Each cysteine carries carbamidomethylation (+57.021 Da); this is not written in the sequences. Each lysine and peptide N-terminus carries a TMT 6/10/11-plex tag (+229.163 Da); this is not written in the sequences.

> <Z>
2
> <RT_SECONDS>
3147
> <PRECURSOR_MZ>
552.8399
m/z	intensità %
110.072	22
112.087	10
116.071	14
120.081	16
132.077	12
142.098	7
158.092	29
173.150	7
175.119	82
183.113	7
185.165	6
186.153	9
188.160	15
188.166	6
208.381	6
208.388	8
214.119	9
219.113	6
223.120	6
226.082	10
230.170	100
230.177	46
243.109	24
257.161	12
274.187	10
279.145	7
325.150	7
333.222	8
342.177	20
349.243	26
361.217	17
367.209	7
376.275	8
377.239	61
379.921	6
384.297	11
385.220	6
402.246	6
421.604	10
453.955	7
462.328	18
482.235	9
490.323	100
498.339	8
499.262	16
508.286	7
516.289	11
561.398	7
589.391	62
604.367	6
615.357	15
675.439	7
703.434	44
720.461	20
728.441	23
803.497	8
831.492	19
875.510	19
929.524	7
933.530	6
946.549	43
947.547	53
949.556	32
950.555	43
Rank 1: FIVNQVR (prob. 99%)
Precursor mass error: -0.2 ppm
Share of listed intensity explained: 58%
Bonds covered: 6 of 6
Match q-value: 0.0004
Source protein: Rho GTPase-activating protein 18 (ARHGAP18, Q8N392)
Protein positions: 528-534
Neutral mass: 1103.665 Da
Order not fixed by the main ion series: none
Peak annotations: [(112.087, "R-NH3 immonium"), (120.081, "F immonium"), (158.092, "y1-NH3"), (175.119, "y1"), (214.119, "internal-VN"), (230.170, "intact tag"), (243.109, "internal-NQ"), (257.161, "y2-NH3"), (274.187, "y2"), (342.177, "internal-VNQ"), (349.243, "a1"), (377.239, "b1"), (385.220, "y3-NH3"), (402.246, "y3"), (462.328, "a2"), (490.323, "b2"), (499.262, "y4-NH3"), (516.289, "y4"), (561.398, "a3"), (589.391, "b3"), (615.357, "y5"), (675.439, "a4"), (703.434, "b4"), (728.441, "y6"), (803.497, "a5"), (831.492, "b5")]

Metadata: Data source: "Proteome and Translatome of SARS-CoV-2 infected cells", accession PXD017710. Source species: Homo sapiens. The digest was prepared with trypsin. Recorded with HCD fragmentation (instrument: Q Exactive HF).